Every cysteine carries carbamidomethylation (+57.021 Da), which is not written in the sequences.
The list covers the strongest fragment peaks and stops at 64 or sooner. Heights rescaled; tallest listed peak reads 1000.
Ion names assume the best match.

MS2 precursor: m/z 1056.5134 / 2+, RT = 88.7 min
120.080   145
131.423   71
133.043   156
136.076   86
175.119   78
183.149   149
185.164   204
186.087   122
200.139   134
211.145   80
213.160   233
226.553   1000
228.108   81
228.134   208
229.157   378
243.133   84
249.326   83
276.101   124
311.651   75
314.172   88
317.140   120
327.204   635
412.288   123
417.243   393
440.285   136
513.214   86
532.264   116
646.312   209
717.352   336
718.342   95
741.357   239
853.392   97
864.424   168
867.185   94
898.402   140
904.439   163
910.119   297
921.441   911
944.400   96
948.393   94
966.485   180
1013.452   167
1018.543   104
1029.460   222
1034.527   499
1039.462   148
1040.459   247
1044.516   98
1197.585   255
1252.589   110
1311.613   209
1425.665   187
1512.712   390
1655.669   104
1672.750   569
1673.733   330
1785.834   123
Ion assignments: {"immonium F": 120.080, "immonium C(cam)": 133.043, "immonium Y": 136.076, "a2+": 185.164, "int(AN)": 186.087, "int(LN-CO)": 200.139, "b2+": 213.160, "int(LN)": 228.134, "b3+": 327.204, "a4+": 412.288, "y3+": 417.243, "b4+": 440.285, "y4+": 532.264, "y5+": 646.312, "y6+": 717.352, "y7+": 864.424, "b8-NH3+": 898.402, "y8+": 921.441, "y9+": 1034.527, "y10+": 1197.585, "y11+": 1311.613, "y12+": 1425.665, "y13+": 1512.712, "y14+": 1672.750, "y15+": 1785.834}
Proposed peptide: VLNLCSNNYLGFANDERL - almost certain
Modifications: only the fixed ones
Elemental formula: C91H142N26O30S
Calculated monoisotopic mass: 2111.0106 Da
Bonds covered: 14 of 17
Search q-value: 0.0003
Protein's organism: Fervidobacterium changbaicum
Measured neutral mass: 2111.012 Da

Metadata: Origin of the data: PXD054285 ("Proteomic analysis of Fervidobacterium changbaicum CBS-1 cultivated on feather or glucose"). Taxon: Fervidobacterium changbaicum. Enzymatic digestion was performed using trypsin. The instrument in this experiment was Orbitrap Exploris 480.